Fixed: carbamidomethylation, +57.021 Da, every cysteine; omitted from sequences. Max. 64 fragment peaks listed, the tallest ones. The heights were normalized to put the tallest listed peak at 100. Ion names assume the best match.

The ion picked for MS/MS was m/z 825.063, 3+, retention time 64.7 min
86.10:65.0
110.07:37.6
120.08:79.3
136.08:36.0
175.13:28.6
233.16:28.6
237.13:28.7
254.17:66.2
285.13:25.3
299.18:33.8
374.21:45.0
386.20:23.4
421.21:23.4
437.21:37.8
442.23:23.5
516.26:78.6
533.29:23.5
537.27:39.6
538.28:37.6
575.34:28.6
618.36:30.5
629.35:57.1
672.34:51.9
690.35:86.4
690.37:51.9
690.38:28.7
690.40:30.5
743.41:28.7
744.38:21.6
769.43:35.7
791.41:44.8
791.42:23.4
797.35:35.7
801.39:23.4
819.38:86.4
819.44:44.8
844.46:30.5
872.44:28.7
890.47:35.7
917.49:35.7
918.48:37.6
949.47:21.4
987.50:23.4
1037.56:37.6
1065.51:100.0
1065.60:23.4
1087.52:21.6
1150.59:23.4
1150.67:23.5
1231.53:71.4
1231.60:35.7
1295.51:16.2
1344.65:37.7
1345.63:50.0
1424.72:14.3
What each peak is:
m/z 120.08: immonium F
m/z 237.13: b2-NH3
m/z 374.21: b3-NH3
m/z 386.20: int TNIG
m/z 442.23: y3-NH3
m/z 516.26: y4
m/z 533.29: b9²⁺
m/z 575.34: b5
m/z 629.35: y5
m/z 672.34: b6-H2O
m/z 690.37: b6
m/z 743.41: y6
m/z 791.41: a7
m/z 801.39: b7-H2O
m/z 819.38: prec-NH3³⁺
m/z 819.44: b7
m/z 844.46: y7
m/z 890.47: a8
m/z 918.48: b8
m/z 1037.56: a9
m/z 1065.51: b9
m/z 1087.52: y9-CH4SO
m/z 1295.51: y11
m/z 1344.65: y12-CH4SO
Best match: RPHAIDEVFIGSCM[Oxidation]TNIGHFR
Assignment confidence: 99%
Chemical formula: C107H165N33O31S2
Monoisotopic mass: 2472.1791 Da
Share of listed intensity explained: 48%
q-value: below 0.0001
Protein match: Aconitate hydratase B (acnB, P56418)
Location: 696-716
Protein's organism: Helicobacter pylori
Measured neutral mass: 2472.167 Da
Stretches of unproven order: R1-I5, G11-M14, G18-R21

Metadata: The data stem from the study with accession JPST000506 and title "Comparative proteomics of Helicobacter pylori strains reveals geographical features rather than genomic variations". Conditions of this sample: organism: Helicobacter pylori. Digest: trypsin.